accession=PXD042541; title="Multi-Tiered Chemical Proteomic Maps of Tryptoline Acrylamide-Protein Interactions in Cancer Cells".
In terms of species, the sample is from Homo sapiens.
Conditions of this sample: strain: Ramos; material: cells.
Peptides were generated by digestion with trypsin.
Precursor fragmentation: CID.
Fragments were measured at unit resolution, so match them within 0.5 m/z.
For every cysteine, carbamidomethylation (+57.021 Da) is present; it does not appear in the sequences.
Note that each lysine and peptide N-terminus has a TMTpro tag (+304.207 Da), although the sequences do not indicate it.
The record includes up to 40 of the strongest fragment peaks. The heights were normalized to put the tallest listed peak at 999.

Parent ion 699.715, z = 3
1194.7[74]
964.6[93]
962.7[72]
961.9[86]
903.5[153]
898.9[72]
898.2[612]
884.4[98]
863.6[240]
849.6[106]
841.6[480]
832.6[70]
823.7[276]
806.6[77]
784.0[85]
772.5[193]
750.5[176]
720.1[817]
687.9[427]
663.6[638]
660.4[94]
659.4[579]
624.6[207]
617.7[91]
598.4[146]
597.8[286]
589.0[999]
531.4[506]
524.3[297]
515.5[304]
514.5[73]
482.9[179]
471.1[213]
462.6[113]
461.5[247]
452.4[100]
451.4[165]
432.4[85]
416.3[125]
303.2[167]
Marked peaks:
m/z 303.2: y(2) +QR
m/z 416.3: y(3) +I
m/z 531.4: y(4) +D
m/z 659.4: y(5) +Q
m/z 772.5: y(6) +L
m/z 903.5: y(7) +M
m/z 617.7: y(10)^2+ +TTE
m/z 750.5: b(5)
m/z 863.6: b(6) +I
m/z 432.4: b(6)^2+
m/z 964.6: b(7) +T
m/z 482.9: b(7)^2+
m/z 1194.7: b(9) +TE
m/z 597.8: b(9)^2+
m/z 663.6: b(10)^2+ +M
m/z 720.1: b(11)^2+ +L
m/z 784.0: b(12)^2+ +Q
m/z 841.6: b(13)^2+ +D
m/z 898.2: b(14)^2+ +I
m/z 961.9: b(15)^2+ +Q
m/z 514.5: y(4)-NH3
m/z 524.3: b(8)-H2O^2+
m/z 589.0: b(9)-H2O^2+
m/z 832.6: b(13)-H2O^2+
m/z 660.4: y(5) iso1
ID: SASSLITTEMLQDIQR, probability 99%
Monoisotopic mass: 2096.1108 Da
Backbone bonds with an ion: 10 of 15
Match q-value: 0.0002
Taxon: Homo sapiens